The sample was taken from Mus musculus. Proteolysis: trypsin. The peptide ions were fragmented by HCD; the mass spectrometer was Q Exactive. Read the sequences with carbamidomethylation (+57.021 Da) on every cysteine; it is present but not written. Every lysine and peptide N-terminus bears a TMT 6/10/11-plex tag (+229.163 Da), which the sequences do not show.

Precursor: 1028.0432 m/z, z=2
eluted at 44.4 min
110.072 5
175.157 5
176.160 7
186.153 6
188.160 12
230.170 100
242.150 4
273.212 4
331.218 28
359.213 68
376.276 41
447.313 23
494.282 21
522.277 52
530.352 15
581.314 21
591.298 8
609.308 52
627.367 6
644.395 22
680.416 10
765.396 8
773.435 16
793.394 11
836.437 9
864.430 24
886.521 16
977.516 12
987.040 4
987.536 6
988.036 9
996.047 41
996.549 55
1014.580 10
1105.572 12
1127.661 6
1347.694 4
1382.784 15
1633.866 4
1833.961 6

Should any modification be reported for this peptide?
Yes, the peptide has oxidation on M12.

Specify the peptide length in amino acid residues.
Residues: 14.

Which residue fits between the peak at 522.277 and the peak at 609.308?
The interval measures 87.031 and matches serine (S), residue mass 87.032.

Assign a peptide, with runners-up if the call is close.
EYSPSALQLENM(ox)AK (confident, 99%)

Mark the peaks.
[(230.170, "whole tag"), (242.150, "int LQ"), (331.218, "a1"), (359.213, "b1"), (376.276, "y1"), (447.313, "y2"), (494.282, "a2"), (522.277, "b2"), (530.352, "y3-CH4SO"), (581.314, "a3"), (591.298, "b3-H2O"), (609.308, "b3"), (644.395, "y4-CH4SO"), (765.396, "a5"), (773.435, "y5-CH4SO"), (793.394, "b5"), (836.437, "a6"), (864.430, "b6"), (886.521, "y6-CH4SO"), (977.516, "b7"), (996.047, "precursor-CH4SO++"), (996.549, "precursor-CH4SO++ iso1"), (1014.580, "y7-CH4SO"), (1105.572, "b8"), (1127.661, "y8-CH4SO"), (1347.694, "b10"), (1382.784, "y11-CH4SO")]

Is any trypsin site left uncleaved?
No.

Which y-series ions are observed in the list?
y1 and y2.

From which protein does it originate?
FYVE and coiled-coil domain-containing protein 1 (Fyco1, Q8VDC1), residues 327 to 340.

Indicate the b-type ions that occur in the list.
b1, b2, b3, b5, b6, b7, b8 and b10.